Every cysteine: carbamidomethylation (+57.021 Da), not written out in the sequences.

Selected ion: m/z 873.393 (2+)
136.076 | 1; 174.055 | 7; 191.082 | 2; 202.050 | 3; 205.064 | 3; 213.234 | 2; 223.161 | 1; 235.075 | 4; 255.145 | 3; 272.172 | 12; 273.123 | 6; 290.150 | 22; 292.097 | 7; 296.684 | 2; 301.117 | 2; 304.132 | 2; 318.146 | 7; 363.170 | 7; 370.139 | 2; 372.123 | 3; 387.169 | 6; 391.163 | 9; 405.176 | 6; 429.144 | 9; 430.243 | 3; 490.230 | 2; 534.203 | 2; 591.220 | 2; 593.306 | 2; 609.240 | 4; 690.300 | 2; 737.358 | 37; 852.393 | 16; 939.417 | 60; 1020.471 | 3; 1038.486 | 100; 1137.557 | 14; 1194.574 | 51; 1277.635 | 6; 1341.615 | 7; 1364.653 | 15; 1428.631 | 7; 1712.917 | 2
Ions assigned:
imm. Y	136.076
a1	191.082
M[+15.9949]G internal	205.064
SM[+15.9949] internal	235.075
y2-NH3	255.145
y2	272.172
a2	290.150
SM[+15.9949]G internal	292.097
M[+15.9949]GV internal	304.132
b2	318.146
b3-H2O	387.169
VSM[+15.9949]G internal	391.163
b3	405.176
y4	430.243
b4-H2O	534.203
b5-H2O	591.220
y5	593.306
b5	609.240
b6-H2O	690.300
y7	737.358
y8	852.393
y9	939.417
y10-H2O	1020.471
y10	1038.486
y11	1137.557
y12	1194.574
y13	1341.615
y14-CH4SO	1364.653
y14	1428.631
Possible sequences:
1) W[+31.9898]VSM[+15.9949]GVVSDGSYGTPR (90%)
Modifications: dioxidation on W1 and oxidation on M4; Chemical formula: C74H112N20O27S; Monoisotopic mass: 1744.7726 Da; Intensity explained: 89%; Bond coverage: 11 of 15; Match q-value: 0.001; Neutral mass: 1744.771 Da; Order taken from the database: W1-V2, G10-S11, G13-T14, P15-R16

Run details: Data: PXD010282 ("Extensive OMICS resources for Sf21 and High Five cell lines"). The study's record names Spodoptera frugiperda and Trichoplusia ni. Sample conditions: strain: High Five; material: cells; extract: tryptic peptides, high pH reversed-phase prefractionated; method: MaxQuant Andromeda peak list, HCD FTMS. Proteins were cut into peptides with trypsin. The peak lists were processed by MaxQuant, which moves fragments of known charge to their 1+ m/z.